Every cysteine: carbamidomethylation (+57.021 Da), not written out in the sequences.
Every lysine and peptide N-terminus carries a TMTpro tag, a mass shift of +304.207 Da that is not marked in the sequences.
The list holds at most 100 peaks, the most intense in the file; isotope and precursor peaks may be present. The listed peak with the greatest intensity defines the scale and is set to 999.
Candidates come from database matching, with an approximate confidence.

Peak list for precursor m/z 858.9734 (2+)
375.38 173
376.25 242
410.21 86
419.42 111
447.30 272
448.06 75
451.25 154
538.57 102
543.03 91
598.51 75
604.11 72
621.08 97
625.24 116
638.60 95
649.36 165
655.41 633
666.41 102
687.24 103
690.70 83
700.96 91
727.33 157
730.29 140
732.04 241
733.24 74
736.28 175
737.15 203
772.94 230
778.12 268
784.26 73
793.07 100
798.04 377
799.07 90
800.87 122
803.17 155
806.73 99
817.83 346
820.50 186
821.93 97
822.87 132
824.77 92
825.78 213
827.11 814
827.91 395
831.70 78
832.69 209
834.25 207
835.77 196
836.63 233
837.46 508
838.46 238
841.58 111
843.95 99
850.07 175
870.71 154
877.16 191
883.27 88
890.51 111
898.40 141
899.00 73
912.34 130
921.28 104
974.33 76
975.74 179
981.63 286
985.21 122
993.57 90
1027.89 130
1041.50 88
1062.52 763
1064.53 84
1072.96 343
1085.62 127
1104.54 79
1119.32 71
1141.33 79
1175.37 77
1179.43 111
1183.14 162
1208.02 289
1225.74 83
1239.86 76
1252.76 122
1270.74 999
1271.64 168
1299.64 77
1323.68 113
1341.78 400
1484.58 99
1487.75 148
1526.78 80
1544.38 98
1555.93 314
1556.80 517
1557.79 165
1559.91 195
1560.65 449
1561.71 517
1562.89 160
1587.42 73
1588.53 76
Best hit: AAPTSSAGDGFK
ID confidence: 99%
Modifications: only the fixed ones
Mass error: -1.0 ppm
Share of listed intensity explained: 23%
Bonds covered: 7 of 11
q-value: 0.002
Precursor neutral mass: 1715.932 Da
Specificity: one end was not made by the enzyme
Stretches of unproven order: P3-S6, G8-D9
Labelled peaks: 1270.74: y10, 1062.52: b9, 655.41: y3, 1341.78: y11, 447.30: b2, 376.25: b1, 850.07: p-H2O(2+), 1271.64: y10 isotope, 451.25: y1, 898.40: y6, 1323.68: y11-H2O, 890.51: b7, 419.42: a2, 598.51: y2, 1119.32: b10

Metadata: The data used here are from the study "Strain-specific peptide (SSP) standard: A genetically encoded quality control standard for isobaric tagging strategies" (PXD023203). The sample derives from Mus musculus. Conditions of this sample: material: liver; mixed channels: liver from 8 mouse strains (129S1/SvImJ, A/J, C57BL/6J, CAST/EiJ, NOD/ShiLtJ, NZO/HlLtJ, PWK/PhJ, WSB/EiJ). Protein digestion was performed with trypsin. Precursors were fragmented using CID; instrument: Orbitrap Eclipse. Fragments were measured at unit resolution, so match them within 0.5 m/z.